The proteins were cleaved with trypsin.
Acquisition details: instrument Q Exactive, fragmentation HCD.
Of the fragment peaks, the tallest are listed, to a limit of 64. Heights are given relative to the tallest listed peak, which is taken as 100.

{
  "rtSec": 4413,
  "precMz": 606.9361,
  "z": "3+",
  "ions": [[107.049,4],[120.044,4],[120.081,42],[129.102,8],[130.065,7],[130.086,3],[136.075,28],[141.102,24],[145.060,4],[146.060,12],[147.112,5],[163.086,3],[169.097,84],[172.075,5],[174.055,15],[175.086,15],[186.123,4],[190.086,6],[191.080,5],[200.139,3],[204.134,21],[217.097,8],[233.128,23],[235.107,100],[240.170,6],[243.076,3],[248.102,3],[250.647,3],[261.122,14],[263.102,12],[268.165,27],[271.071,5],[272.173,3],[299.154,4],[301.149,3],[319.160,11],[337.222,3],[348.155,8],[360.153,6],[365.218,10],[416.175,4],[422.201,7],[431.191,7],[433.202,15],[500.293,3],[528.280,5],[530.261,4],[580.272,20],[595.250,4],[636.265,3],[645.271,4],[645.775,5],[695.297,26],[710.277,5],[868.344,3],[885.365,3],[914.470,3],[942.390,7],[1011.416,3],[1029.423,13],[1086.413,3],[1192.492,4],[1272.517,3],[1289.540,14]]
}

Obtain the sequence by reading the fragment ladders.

Precursor neutral mass is 1817.786 Da (m/z 606.9361, charge state 3+).

The y series goes from the C-terminus, and its starting value is water plus a proton (19.018):
y1 147.112: +128.094 = K
y2 204.134: +57.022 = G
y3 319.160: +115.026 = D
y4 433.202: +114.042 = N
y5 580.272: +147.070 = F
y6 695.297: +115.025 = D
y7 885.365: +190.068 = W(+3.99)
y8 942.390: +57.025 = G
y9 1029.423: +87.033 = S
y10 1192.492: +163.069 = Y
y11 1289.540: +97.048 = P
From the end of the y ladder to the whole peptide (MH+): 529.25 = an unread stretch

b ions in order from the N-terminus, measured from a proton (1.007):
b2 263.102: +262.095 = possibly D + F, or M + M
b3 360.153: +97.051 = P
b4 431.191: +71.038 = A
b5 530.261: +99.070 = V

Partial sequence: [262.095 Da]PAVPYSGW[Trp->Kynurenin]DFNDGK.

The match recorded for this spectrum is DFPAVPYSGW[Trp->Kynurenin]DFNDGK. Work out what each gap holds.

Gap 262.095 -> DF (262.095)
Total: 1817.790 Da calculated, 1817.786 Da from the precursor.

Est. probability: 90%
What each peak is: immonium F 120.081; y1-H2O 129.102; y1-NH3 130.086; immonium Y 136.075; int. PA-CO 141.102; int. SG 145.060; y1 147.112; int. PA 169.097; y2-H2O 186.123; y2 204.134; int. PY-CO 233.128; a2 235.107; int. GW[Trp->Kynurenin] 248.102; int. PY 261.122; b2 263.102; int. PAV 268.165; y3-H2O 301.149; y3 319.160; y6^2+ 348.155; b3 360.153; int. PAVP 365.218; y4-NH3 416.175; b4 431.191; y4 433.202; int. PAVPY 528.280; b5 530.261; y5 580.272; int. PYSGW[Trp->Kynurenin] 595.250; y11-H2O^2+ 636.265; y11^2+ 645.271; y11^2+ 13C 645.775; y6 695.297; int. PYSGW[Trp->Kynurenin]D 710.277; y7-NH3 868.344; y7 885.365; y8 942.390; y9-H2O 1011.416; y9 1029.423; y10 1192.492; y11-NH3 1272.517; y11 1289.540